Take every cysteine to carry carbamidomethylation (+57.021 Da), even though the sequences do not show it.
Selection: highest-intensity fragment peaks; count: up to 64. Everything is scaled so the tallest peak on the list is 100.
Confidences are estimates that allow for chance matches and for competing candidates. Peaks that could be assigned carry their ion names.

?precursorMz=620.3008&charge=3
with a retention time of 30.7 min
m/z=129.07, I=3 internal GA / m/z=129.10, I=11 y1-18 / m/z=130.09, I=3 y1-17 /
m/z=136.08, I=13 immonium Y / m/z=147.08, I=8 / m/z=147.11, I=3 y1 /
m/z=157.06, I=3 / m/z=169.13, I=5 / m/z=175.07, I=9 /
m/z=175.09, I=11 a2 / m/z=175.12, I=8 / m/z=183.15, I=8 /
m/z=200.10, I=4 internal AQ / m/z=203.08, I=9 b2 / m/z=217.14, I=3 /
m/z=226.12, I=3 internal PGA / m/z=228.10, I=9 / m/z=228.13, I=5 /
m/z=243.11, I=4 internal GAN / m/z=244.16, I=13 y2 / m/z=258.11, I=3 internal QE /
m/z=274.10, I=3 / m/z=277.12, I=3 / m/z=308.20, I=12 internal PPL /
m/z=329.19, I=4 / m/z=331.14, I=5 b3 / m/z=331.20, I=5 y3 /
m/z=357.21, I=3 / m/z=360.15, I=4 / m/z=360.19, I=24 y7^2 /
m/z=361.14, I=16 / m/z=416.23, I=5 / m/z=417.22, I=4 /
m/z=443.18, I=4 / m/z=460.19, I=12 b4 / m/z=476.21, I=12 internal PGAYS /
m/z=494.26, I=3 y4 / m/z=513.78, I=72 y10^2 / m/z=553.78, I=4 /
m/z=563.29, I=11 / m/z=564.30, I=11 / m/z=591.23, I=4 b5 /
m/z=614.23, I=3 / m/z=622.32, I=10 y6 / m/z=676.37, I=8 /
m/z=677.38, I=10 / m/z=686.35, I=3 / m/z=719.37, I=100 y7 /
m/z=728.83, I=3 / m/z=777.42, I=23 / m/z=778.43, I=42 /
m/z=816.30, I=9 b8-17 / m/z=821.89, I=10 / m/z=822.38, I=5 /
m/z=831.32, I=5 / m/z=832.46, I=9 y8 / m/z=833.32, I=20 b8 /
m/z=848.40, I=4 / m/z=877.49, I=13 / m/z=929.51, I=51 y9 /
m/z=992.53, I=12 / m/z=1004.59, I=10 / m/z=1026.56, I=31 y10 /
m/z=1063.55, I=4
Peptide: MAQEMGANPPLPGAYSPK (prob. 99%)
Modified residues: none | Elemental formula: C81H127N21O25S2 | Calculated monoisotopic mass: 1857.8753 Da | Cleavages seen: 13 of 17 | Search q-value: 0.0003 | Neutral mass: 1857.881 Da | Stretches of unproven order: M1-A2, G6-N8, G13-A14

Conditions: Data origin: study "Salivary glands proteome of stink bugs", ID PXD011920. Protein digestion was performed with trypsin. Instrument of acquisition: Q Exactive Plus.